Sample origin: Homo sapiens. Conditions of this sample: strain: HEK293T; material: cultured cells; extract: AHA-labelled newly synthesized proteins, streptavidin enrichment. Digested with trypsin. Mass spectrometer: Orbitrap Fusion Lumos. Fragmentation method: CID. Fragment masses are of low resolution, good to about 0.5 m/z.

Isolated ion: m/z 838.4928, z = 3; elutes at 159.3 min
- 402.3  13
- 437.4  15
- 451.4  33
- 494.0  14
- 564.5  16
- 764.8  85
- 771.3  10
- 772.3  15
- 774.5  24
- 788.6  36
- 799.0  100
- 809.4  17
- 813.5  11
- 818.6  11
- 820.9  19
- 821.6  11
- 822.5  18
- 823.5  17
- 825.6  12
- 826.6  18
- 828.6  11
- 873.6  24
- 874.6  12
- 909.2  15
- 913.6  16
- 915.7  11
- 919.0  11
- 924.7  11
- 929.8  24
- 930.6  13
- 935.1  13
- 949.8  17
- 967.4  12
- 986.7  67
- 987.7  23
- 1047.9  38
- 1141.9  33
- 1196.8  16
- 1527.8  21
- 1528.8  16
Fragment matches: {"402.3": "y(4)", "437.4": "b(6)++", "494.0": "b(7)++", "764.8": "y(15)++", "774.5": "b(5)", "820.9": "y(16)++", "873.6": "b(6)", "874.6": "b(6) isotope", "915.7": "y(9)", "949.8": "b(16)++", "986.7": "b(7)", "987.7": "b(7) isotope", "1047.9": "b(18)-H2O++", "1141.9": "b(20)++", "1196.8": "y(12)", "1527.8": "y(15)", "1528.8": "y(15) isotope"}
Candidates: {"[TMTpro]-VLGEAVLPFSPALAEVTLGIGR": "fairly confident"}
Modifications: a TMTpro tag on the N-terminus
Calculated mass: 2512.4590 Da
Precursor mass error: -0.9 ppm
Bonds covered: 8 of 21
Protein: Cell cycle checkpoint control protein RAD9A (RAD9A, Q99638)
Order not fixed by the main ion series: V1-A5, P8-S10, P11-L13, A14-V16, T17-L18, G19-I20, G21-R22